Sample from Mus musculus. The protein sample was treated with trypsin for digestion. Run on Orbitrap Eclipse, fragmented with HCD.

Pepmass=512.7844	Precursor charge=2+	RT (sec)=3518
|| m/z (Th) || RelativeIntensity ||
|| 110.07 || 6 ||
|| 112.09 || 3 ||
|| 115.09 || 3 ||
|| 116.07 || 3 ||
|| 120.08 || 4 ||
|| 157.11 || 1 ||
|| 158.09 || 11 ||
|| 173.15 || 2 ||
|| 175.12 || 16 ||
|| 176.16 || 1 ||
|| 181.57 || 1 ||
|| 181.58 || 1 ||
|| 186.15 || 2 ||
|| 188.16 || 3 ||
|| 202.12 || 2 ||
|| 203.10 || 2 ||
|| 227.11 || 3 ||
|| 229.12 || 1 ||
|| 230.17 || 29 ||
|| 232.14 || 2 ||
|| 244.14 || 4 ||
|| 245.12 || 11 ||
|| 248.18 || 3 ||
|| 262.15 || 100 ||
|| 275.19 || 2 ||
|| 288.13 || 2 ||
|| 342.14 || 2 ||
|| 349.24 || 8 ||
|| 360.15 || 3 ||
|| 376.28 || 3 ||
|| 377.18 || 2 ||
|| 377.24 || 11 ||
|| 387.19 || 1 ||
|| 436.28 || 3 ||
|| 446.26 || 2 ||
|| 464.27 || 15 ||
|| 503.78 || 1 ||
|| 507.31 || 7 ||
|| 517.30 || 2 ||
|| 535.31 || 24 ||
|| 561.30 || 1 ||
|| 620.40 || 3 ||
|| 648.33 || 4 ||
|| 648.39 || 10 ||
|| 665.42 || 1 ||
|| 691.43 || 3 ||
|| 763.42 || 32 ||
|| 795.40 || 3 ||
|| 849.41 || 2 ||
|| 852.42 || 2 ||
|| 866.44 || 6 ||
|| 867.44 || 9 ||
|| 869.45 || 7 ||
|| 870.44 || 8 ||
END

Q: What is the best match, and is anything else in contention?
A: (+229.16)-FSALDSR (99%)

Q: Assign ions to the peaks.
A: 175.12 y1; 262.15 y2; 377.18 y3; 561.30 y5; 648.33 y6; 377.24 b1; 464.27 b2; 535.31 b3; 648.39 b4; 763.42 b5; 157.11 y1-H2O; 158.09 y1-NH3; 244.14 y2-H2O; 245.12 y2-NH3; 360.15 y3-NH3; 446.26 b2-H2O; 517.30 b3-H2O; 349.24 a1; 436.28 a2; 507.31 a3; 620.40 a4; 503.78 prec-H2O²⁺; 229.12 internal-LD; 387.19 internal-SALD; 112.09 immonium R-NH3; 120.08 immonium F; 230.17 whole tag

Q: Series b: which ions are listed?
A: b1, b2, b3, b4 and b5.

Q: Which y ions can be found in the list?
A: y1, y2, y3, y5 and y6.

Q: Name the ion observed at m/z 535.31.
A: The ion b3 gives the peak at m/z 535.31; it corresponds to the first 3 residues (FSA), charge 1+.